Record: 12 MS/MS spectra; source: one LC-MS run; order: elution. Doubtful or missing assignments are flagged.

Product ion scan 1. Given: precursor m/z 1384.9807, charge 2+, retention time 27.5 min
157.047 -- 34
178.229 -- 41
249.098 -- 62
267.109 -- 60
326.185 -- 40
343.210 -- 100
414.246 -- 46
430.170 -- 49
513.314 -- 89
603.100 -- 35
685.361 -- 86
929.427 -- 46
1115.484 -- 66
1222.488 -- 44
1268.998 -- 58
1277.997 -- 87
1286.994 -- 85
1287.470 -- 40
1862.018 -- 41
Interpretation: EHYS[Phospho]DS[Phospho]EEEEEEGEEDGDVAPAR isolated at M+1 - 0.85
Intensity explained: 58% | Bond coverage: 8 of 22 | Order taken from the database: E1-H2, S4-E12, G13-E14, E15-D16, G17-D18, P21-R23
Peak labels: 343.210 (y_3), 513.314 (y_5), 685.361 (y_7), 1115.484 (y_11), 249.098 (b_2-H2O), 267.109 (b_2), 430.170 (b_3), 414.246 (y_4), 929.427 (y_9), 326.185 (y_3-NH3)

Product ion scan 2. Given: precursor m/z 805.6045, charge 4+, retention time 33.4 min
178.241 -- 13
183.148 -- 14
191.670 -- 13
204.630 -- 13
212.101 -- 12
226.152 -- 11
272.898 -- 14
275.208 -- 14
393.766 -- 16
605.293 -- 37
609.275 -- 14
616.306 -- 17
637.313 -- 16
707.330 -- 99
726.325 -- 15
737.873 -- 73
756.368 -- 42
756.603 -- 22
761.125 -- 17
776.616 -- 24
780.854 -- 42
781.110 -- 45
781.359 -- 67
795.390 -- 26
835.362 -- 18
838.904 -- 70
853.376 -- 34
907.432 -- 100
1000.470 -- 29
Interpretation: GS[Phospho]ESGRST[Phospho]PSLSVHSDSRPPSSTYQQAPR isolated at M+1 - 0.15; else GSES[Phospho]GRST[Phospho]PSLSVHSDSRPPSSTYQQAPR isolated at M+1 - 0.10; else GSESGRS[Phospho]T[Phospho]PSLSVHSDSRPPSSTYQQAPR isolated at M+1 - 0.05
The fragments leave the site open.
Peak labels (best match): 907.432 (y_16²⁺), 737.873 (y_13²⁺), 838.904 (y_15²⁺), 781.359 (prec-H3PO4⁴⁺ 2nd isotope), 781.110 (prec-H3PO4⁴⁺ isotope), 780.854 (prec-H3PO4⁴⁺), 605.293 (y_16³⁺), 1000.470 (y_18²⁺), 795.390 (y_14²⁺), 616.306 (y_11²⁺)

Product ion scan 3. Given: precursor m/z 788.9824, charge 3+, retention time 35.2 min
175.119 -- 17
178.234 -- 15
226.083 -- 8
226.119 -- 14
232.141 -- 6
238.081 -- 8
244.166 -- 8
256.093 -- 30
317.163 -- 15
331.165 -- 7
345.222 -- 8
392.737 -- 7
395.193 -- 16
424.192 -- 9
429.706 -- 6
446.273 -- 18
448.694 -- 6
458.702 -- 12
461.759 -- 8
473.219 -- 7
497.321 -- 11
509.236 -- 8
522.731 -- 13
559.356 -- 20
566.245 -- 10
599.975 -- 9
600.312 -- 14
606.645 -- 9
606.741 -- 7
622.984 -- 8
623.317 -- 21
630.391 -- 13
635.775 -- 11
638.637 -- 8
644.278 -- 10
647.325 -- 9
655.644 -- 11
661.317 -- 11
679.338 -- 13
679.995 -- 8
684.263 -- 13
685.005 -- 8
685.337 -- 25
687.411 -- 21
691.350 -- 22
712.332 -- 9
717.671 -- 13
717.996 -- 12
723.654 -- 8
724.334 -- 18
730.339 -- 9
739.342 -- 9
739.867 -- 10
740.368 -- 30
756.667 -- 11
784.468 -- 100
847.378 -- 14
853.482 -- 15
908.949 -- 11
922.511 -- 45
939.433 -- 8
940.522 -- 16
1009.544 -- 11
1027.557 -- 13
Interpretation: DAS[Phospho]PGRGSHS[Phospho]QSSS[Phospho]PGALTLGR - 0.75; else DASPGRGS[Phospho]HS[Phospho]QSSS[Phospho]PGALTLGR - 0.10; else DAS[Phospho]PGRGSHSQS[Phospho]SS[Phospho]PGALTLGR - 0.05
The fragments leave the site open.
Peak labels (best match): 784.468 (y_8), 256.093 (b_3-H3PO4), 687.411 (y_7), 559.356 (y_5), 446.273 (y_4), 175.119 (y_1), 940.522 (y_10-H3PO4), 853.482 (y_9-H3PO4), 847.378 (b_9-H3PO4), 226.119 (internal PGA), 630.391 (y_6), 1027.557 (y_11-H3PO4), 424.192 (b_9-H3PO4²⁺), 730.339 (y_14-H3PO4²⁺), 345.222 (y_3), 392.737 (y_8²⁺), 232.141 (y_2)

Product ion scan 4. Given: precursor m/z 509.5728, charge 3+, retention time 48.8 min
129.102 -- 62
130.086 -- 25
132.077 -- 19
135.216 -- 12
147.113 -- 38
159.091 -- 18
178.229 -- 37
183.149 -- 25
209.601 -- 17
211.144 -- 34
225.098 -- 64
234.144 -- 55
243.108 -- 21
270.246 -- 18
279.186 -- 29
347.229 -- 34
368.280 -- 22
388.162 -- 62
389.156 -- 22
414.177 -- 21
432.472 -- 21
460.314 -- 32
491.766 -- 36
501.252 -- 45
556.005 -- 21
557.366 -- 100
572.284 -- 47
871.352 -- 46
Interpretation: SHYLADS[Phospho]DPLISK isolated at M+1 - 0.99
Intensity explained: 71% | Bond coverage: 9 of 12 | Order taken from the database: S1-H2, D6-D8
Peak labels: 557.366 (y_5), 225.098 (b_2), 388.162 (b_3), 129.102 (y_1-H2O), 234.144 (y_2), 572.284 (b_5), 871.352 (b_8-H3PO4), 501.252 (b_4), 147.113 (y_1), 347.229 (y_3), 211.144 (internal PL), 460.314 (y_4), 279.186 (y_5²⁺), 183.149 (internal PL-CO), 130.086 (y_1-NH3)

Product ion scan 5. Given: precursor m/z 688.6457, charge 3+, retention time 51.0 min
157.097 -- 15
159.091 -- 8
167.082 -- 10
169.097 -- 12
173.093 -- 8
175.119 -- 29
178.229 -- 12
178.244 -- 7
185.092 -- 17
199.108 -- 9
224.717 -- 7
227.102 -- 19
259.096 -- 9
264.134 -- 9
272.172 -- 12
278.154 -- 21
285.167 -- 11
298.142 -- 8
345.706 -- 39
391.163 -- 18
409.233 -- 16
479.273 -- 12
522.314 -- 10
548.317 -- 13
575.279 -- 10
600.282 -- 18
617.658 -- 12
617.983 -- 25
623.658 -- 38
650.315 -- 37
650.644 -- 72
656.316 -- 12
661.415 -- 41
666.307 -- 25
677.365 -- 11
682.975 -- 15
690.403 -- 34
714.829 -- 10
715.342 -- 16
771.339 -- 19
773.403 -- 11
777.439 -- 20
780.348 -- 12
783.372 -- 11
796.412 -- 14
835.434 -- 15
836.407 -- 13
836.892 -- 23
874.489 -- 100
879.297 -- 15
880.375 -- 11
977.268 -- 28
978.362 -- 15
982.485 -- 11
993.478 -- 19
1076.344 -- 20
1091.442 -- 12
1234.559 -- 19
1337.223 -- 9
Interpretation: RQS[Phospho]S[Phospho]QDDVLPSPALPHR isolated at M+1 - 0.99
Intensity explained: 32% | Bond coverage: 9 of 16 | Order taken from the database: R1-Q2, S3-D7, P12-A13, P15-H16
Peak labels: 874.489 (y_8), 345.706 (y_6²⁺), 690.403 (y_6), 175.119 (y_1), 977.268 (b_7), 1076.344 (b_8), 777.439 (y_7), 409.233 (y_3), 879.297 (b_7-H3PO4), 978.362 (b_8-H3PO4), 1091.442 (b_9-H3PO4), 285.167 (b_2), 522.314 (y_4)

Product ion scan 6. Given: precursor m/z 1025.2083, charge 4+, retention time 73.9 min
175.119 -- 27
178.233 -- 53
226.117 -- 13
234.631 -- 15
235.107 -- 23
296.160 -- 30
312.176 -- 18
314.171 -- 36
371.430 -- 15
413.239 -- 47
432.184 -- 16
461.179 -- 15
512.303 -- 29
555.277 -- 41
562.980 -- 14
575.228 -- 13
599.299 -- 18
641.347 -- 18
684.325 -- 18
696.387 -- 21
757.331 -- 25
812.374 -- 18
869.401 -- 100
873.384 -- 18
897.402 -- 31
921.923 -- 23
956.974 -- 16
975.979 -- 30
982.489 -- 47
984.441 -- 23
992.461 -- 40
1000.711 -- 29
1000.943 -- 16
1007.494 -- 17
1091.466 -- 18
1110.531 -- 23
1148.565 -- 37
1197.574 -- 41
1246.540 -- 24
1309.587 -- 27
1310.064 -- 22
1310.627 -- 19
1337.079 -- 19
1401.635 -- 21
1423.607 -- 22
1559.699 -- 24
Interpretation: SAS[Phospho]QDRLEDVTTHHPWPC[Carbamidomethyl]STSQDALSQLGQEGWHR isolated at M+1 - 0.50; else S[Phospho]ASQDRLEDVTTHHPWPC[Carbamidomethyl]STSQDALSQLGQEGWHR isolated at M+1 - 0.40
The fragments leave the site open.
Peak labels (best match): 869.401 (y_7), 982.489 (y_8), 555.277 (y_4), 1197.574 (y_10), 1309.587 (b_23-H3PO4²⁺), 175.119 (y_1), 1559.699 (b_14-H3PO4), 984.441 (b_9-H3PO4), 1110.531 (y_9), 921.923 (b_16-H3PO4²⁺), 1401.635 (b_25-H3PO4²⁺), 599.299 (y_10²⁺), 684.325 (y_5), 812.374 (y_6), 312.176 (y_2)

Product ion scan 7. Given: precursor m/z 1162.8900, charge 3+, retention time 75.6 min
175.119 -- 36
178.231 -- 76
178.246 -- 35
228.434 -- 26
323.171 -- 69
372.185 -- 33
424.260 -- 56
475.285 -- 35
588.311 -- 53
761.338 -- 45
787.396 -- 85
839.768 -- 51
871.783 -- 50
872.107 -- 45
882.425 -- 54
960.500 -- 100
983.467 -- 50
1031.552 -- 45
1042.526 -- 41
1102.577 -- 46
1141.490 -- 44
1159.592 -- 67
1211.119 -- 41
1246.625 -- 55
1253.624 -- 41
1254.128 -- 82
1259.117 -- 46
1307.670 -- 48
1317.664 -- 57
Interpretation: TADSVS[Phospho]PLEPPTKDTFPSAFASGAAQQTQTQVK isolated at M+1 - 0.65; else TADS[Phospho]VSPLEPPTKDTFPSAFASGAAQQTQTQVK isolated at M+1 - 0.15; else T[Phospho]ADSVSPLEPPTKDTFPSAFASGAAQQTQTQVK isolated at M+1 - 0.10
The fragments leave the site open.
Peak labels (best match): 960.500 (y_8), 1254.128 (y_24²⁺ isotope), 1159.592 (y_11), 1317.664 (y_13), 1246.625 (y_12), 882.425 (b_9-H3PO4), 1102.577 (y_10), 1031.552 (y_9), 1253.624 (y_24²⁺), 475.285 (y_4)

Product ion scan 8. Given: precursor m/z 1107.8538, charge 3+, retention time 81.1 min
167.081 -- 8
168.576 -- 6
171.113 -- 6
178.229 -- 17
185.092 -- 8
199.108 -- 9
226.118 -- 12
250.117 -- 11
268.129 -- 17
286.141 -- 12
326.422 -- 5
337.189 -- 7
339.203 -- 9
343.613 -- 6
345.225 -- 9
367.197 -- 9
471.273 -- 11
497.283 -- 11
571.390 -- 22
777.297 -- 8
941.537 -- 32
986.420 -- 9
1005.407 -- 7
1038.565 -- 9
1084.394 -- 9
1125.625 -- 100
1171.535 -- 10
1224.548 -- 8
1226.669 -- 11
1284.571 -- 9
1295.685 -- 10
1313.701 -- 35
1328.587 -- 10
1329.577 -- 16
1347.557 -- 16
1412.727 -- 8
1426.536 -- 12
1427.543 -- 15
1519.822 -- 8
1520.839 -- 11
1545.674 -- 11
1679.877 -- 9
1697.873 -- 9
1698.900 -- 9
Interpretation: RDT[Phospho]SSNDIN[Deamidated]GGVEPTPSTVSTPSPSADLLGLR - 0.80; else RDT[Phospho]SSN[Deamidated]DINGGVEPTPSTVSTPSPSADLLGLR - 0.10
Peak labels (best match): 1125.625 (y_11), 1313.701 (y_13), 941.537 (y_9), 571.390 (y_5), 1427.543 (b_13 isotope), 1426.536 (b_13), 1226.669 (y_12), 471.273 (y_9²⁺), 1295.685 (y_13-H2O), 199.108 (internal PT), 986.420 (b_9-H3PO4), 1084.394 (b_9), 345.225 (y_3), 1679.877 (y_17-H2O), 185.092 (internal PS), 167.081 (internal PS-H2O), 171.113 (internal LG)

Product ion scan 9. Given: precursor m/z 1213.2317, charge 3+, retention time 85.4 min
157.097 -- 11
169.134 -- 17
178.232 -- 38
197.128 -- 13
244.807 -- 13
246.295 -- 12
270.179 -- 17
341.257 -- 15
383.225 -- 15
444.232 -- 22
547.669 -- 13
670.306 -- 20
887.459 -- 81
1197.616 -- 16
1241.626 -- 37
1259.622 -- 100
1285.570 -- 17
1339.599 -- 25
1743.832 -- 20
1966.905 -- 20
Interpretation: VGLVEDSPSTAGDGDDSPVVSLTVPSTS[Phospho]PPSSSGLSR isolated at M+1 - 0.40; else VGLVEDSPSTAGDGDDSPVVSLTVPS[Phospho]TSPPSSSGLSR isolated at M+1 - 0.10; else VGLVEDSPSTAGDGDDSPVVSLTVPST[Phospho]SPPSSSGLSR isolated at M+1 - 0.05
The fragments leave the site open.
Peak labels (best match): 887.459 (y_9), 1241.626 (y_13-H3PO4), 1339.599 (y_13), 444.232 (y_9²⁺), 670.306 (y_13²⁺), 1966.905 (b_21-H2O), 169.134 (internal PV-CO), 1285.570 (b_14), 270.179 (b_3), 197.128 (internal PV), 157.097 (b_2)

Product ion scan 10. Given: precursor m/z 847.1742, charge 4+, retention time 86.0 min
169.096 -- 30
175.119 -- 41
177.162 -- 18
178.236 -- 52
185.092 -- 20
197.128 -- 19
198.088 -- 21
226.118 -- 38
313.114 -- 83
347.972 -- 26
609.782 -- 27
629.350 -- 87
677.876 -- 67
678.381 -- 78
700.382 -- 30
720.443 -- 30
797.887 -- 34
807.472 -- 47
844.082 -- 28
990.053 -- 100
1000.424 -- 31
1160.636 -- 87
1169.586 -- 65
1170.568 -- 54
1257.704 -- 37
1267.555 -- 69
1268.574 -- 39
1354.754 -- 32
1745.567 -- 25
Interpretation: APPSPHIAPS[Phospho]PWGPSSPTGQPPPGAQSSVVIFR isolated at M+2 - 0.55; else APPSPHIAPSPWGPSS[Phospho]PTGQPPPGAQSSVVIFR isolated at M+2 - 0.15; else APPS[Phospho]PHIAPSPWGPSSPTGQPPPGAQSSVVIFR isolated at M+2 - 0.10
The fragments leave the site open.
Peak labels (best match): 1160.636 (y_11), 629.350 (y_12²⁺), 678.381 (y_13²⁺ isotope), 677.876 (y_13²⁺), 807.472 (y_7), 175.119 (y_1), 226.118 (internal PGA), 1257.704 (y_12), 1354.754 (y_13), 169.096 (b_2), 720.443 (y_6), 700.382 (b_7)

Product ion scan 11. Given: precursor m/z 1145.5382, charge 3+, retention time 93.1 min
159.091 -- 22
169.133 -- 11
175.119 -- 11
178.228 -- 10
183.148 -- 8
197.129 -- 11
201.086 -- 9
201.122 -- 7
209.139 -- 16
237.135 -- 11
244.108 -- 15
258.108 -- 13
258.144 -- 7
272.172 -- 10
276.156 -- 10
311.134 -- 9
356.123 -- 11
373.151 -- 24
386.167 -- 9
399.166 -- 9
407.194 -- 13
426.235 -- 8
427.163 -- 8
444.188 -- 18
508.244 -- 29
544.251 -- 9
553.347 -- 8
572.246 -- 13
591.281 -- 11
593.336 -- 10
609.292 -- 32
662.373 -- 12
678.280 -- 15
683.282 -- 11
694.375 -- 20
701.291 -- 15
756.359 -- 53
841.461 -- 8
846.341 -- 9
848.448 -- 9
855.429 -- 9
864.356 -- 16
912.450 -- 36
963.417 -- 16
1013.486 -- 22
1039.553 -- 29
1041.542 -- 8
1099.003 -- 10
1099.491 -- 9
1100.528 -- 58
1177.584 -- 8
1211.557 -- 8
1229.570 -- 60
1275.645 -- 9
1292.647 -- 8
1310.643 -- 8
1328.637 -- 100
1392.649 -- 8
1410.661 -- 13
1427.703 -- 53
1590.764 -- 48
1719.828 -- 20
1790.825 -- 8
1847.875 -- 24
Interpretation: HVPASAVVSSAMNSAPVLGTS[Phospho]PSS[Phospho]PTFTFALSR isolated at M+1 - 0.15; else HVPASAVVSS[Phospho]AMNSAPVLGTSPSS[Phospho]PTFTFALSR isolated at M+1 - 0.05; else HVPASAVVSSAMNSAPVLGTS[Phospho]PS[Phospho]SPTFTFALSR isolated at M+1 - 0.05
The fragments leave the site open.
Peak labels (best match): 1039.553 (y_9), 1013.486 (b_21-H2O²⁺), 694.375 (y_6), 209.139 (a_2), 662.373 (b_7), 175.119 (y_1), 237.135 (b_2), 593.336 (y_5), 848.448 (b_9), 1292.647 (y_12-H3PO4), 841.461 (y_7), 1392.649 (b_15-NH3)

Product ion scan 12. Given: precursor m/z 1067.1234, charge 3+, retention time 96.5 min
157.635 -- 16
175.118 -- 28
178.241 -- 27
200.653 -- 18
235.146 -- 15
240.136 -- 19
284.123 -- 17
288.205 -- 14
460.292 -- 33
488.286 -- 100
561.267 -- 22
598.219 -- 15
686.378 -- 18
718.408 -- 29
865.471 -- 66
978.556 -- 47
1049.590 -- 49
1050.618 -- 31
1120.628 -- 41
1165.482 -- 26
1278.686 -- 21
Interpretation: VYQTS[Phospho]PTDEDEEDDESSAAALFTSELLR isolated at M+1 - 0.60; else VYQT[Phospho]SPTDEDEEDDESSAAALFTSELLR isolated at M+1 - 0.10; else VYQTSPTDEDEEDDES[Phospho]SAAALFTSELLR isolated at M+1 - 0.10
The fragments leave the site open.
Peak labels (best match): 865.471 (y_7), 1049.590 (y_9), 978.556 (y_8), 1120.628 (y_10), 718.408 (y_6), 175.118 (y_1), 561.267 (b_5-H3PO4), 1278.686 (y_12), 288.205 (y_2)

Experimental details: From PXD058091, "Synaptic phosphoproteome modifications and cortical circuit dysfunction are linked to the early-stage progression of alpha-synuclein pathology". Source organism: Mus musculus. The peptides come from proteins digested with trypsin. Recorded with HCD fragmentation (instrument: Orbitrap Fusion Lumos).